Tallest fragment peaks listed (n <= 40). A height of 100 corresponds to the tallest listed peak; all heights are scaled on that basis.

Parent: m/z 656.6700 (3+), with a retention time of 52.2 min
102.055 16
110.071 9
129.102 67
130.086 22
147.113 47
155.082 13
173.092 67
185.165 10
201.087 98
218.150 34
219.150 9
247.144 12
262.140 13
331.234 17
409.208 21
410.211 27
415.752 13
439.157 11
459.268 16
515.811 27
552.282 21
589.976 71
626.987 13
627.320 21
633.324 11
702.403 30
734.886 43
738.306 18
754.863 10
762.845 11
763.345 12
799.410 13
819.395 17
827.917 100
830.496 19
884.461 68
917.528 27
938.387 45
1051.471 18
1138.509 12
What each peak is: 147.113 = y1 +K; 218.150 = y2 +A; 331.234 = y3 +L; 702.403 = y6 +EEI; 830.496 = y7 +K; 415.752 = y7(2+); 917.528 = y8 +S; 459.268 = y8(2+); 515.811 = y9(2+) +I; 734.886 = y13(2+); 799.410 = y14(2+) +E; 827.917 = y15(2+) +G; 552.282 = y15(3+); 884.461 = y16(2+) +I; 589.976 = y16(3+); 201.087 = b2 +AE; 938.387 = b9; 1051.471 = b10 +I; 1138.509 = b11 +S; 762.845 = b14(2+) +KEE; 129.102 = y1-H2O; 130.086 = y1-NH3; 173.092 = a2; 439.157 = int. GEHD; 102.055 = Imm-E; 110.071 = Imm-H; 763.345 = b14(2+) isotope
Peptide: AEIGEHDADISKEEILAK - very high, 99%
Mods: none; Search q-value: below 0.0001; Organism: Bacteroides intestinalis; Stretches of unproven order: A1-E2, H6-D9

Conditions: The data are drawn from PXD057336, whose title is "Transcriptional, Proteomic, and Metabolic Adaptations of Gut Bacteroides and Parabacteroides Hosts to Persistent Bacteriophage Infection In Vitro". Proteins were proteolysed with trypsin. Note that the data were acquired on Orbitrap Exploris 480 with HCD fragmentation.